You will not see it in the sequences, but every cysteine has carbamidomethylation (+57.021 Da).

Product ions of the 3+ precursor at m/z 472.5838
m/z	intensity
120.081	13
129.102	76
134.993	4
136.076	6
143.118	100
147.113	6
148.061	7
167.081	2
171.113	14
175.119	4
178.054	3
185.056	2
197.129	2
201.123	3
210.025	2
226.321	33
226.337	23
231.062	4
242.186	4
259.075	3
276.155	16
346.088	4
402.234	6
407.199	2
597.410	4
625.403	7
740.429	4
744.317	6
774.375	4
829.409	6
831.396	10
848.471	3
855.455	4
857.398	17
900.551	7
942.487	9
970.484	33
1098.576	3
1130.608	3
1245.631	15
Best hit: GLDDDLRELLKE (confidence 0.90)
Formula: C60H102N16O23; Calculated mass: 1414.7304 Da; Mass error: -0.6 ppm; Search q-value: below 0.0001; Protein: Serine/threonine-protein phosphatase CPPED1 (Cpped1, Q66H71); Protein's organism: Rattus norvegicus; Residues the ladder does not order: G1-L2, L6-L10
Marked peaks: 143.118 a2, 148.061 y1, 171.113 b2, 276.155 y2, 346.088 internal-DDD, 900.551 y7, 1130.608 y9, 1245.631 y10

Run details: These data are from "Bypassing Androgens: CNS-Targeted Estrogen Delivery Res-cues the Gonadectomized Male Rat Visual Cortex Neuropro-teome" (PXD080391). The sample comes from Rattus norvegicus. Conditions of this sample: strain: Brown Norway; material: visual cortex; treatment: orchiectomy. The peptides come from proteins digested with trypsin. Recorded on Orbitrap Exploris 480.